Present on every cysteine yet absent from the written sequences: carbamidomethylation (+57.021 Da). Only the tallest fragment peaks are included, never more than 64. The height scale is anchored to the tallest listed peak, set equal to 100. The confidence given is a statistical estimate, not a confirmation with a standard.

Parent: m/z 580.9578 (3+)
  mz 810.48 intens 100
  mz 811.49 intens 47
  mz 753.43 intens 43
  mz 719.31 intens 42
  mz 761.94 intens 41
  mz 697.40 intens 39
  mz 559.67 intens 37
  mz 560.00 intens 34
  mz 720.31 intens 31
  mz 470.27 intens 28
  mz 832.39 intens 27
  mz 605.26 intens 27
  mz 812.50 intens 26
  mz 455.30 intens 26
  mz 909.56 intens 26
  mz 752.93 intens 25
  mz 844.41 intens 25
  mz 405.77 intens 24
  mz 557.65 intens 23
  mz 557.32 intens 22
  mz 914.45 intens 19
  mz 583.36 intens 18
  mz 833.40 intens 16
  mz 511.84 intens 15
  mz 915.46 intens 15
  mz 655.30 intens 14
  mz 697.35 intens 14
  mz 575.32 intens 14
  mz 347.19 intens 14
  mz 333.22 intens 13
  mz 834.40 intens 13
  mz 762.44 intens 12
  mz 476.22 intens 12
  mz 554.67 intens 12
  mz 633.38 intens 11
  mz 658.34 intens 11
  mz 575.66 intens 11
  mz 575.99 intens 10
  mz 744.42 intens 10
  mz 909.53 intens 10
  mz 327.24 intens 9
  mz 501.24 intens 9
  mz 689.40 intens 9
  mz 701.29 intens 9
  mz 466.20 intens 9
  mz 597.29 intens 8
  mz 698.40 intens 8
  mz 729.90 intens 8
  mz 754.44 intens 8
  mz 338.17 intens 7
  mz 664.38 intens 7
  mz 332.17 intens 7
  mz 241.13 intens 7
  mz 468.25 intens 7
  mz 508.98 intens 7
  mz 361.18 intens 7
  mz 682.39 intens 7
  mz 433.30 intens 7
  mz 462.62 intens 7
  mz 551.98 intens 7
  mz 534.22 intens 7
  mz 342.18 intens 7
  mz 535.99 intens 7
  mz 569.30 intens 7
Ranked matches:
1) AM(+15.99)QEENLVLNLHGEK (99%)
PTMs: oxidation on M2 | Chemical formula: C73H121N21O26S | Calculated mass: 1739.8512 Da | Error: +0.2 ppm | Intensity explained: 55% | Bond coverage: 12 of 14 | Taxon: Saccharomyces cerevisiae
Explained peaks: 810.48 (y(7)) | 811.49 (y(7) isotope) | 719.31 (b(6)) | 761.94 (y(13)(2+)) | 697.40 (y(6)) | 560.00 (y(10)-H2O(2+)) | 470.27 (y(4)) | 832.39 (b(7)) | 605.26 (b(5)) | 455.30 (y(8)(2+)) | 909.56 (y(8)) | 405.77 (y(7)(2+)) | 557.65 (y(14)(3+)) | 583.36 (y(5)) | 833.40 (b(7) isotope) | 511.84 (y(9)(2+)) | 575.32 (precursor-H2O(3+)) | 347.19 (b(3)) | 333.22 (y(3)) | 476.22 (b(4)) | 633.38 (y(11)(2+)) | 701.29 (b(6)-H2O) | 466.20 (b(8)(2+)) | 698.40 (y(6) isotope)

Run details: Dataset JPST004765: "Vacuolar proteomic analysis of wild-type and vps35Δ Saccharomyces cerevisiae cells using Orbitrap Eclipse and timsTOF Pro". Sample origin: Saccharomyces cerevisiae. The sample: strain: BY4741; material: isolated vacuoles; genotype: wild type; time: stationary phase. Proteins were proteolysed with trypsin. Fragment tolerance: 0.5 m/z.